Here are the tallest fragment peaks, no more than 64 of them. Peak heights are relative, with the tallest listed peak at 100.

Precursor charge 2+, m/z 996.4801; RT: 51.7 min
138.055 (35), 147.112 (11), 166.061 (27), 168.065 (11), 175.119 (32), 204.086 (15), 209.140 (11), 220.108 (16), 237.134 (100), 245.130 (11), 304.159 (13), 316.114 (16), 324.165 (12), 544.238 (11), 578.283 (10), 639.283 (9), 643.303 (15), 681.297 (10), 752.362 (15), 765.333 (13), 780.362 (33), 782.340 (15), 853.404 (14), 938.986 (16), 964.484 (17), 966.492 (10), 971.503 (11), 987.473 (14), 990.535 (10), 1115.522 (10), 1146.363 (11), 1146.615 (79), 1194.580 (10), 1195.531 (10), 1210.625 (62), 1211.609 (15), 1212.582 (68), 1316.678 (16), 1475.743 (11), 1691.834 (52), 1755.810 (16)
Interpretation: VHSENNTPFLTITSM(ox)ER, confident
Modified residues: oxidation on M15
Monoisotopic mass: 1990.9418 Da
Intensity explained: 49%
Backbone bonds with an ion: 10 of 16
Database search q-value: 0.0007
Measured neutral mass: 1990.946 Da
Residues whose order the peaks leave open: V1-H2, E4-N6, P8-F9, T13-M15
Matched peaks:
175.119 → y1
304.159 → y2
639.283 → y5
752.362 → y6
853.404 → y7
966.492 → y8
1210.625 → y10
1755.810 → y15
237.134 → b2
324.165 → b3
681.297 → b6
782.340 → b7
1146.615 → y10-64
1475.743 → y13-64
209.140 → a2
964.484 → prec-64^2+
987.473 → prec-18^2+

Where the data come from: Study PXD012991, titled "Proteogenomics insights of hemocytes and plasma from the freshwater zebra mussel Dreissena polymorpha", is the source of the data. Biological source: Dreissena polymorpha. The protease used was trypsin. The experiment used Q Exactive as its mass spectrometer.